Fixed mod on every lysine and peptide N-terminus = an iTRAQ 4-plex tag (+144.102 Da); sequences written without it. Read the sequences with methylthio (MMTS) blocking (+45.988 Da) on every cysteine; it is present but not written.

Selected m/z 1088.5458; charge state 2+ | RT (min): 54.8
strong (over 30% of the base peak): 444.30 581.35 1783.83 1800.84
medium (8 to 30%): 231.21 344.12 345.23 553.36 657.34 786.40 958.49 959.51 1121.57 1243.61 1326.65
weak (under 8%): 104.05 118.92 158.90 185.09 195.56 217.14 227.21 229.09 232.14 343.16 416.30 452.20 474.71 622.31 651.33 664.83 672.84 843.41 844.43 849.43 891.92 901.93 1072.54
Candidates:
1. SIVHPSYNSNTLNNDIML (prob. 99%)
Formula: C91[13C]3H150N25[15N]O31S | Monoisotopic mass: 2175.0752 Da | Backbone bonds with an ion: 9 of 17 | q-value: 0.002 | Protein match: Serine protease 1 (PRSS1, P00760) | Organism: Bos taurus | Cleavage: one end was not made by the enzyme | Stretches of unproven order: P5-N10, L12-N13, I16-L18
Assignments:
104.05	imm. M
229.09	int NN
232.14	b1
343.16	int NDI
344.12	int NND
345.23	b2
416.30	a3
444.30	b3
553.36	a4
581.35	b4
622.31	b10²⁺
672.84	b11²⁺
786.40	b13²⁺
843.41	b14²⁺
891.92	b15-H2O²⁺
1243.61	b10
1326.65	b11-H2O
1783.83	b15-NH3
1800.84	b15

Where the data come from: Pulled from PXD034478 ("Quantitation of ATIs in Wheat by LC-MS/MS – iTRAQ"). The study's record names Triticum aestivum and Triticum turgidum subsp. durum. Sample details: material: wholemeal flour (grain); extract: total extractable protein (50% 1-propanol, Tris-HCl, DTT), tryptic peptides; itraq mix: control cultivar (114, 116) and ATI-silenced line (115, 117). For digestion, trypsin was used. Run on Q Exactive HF.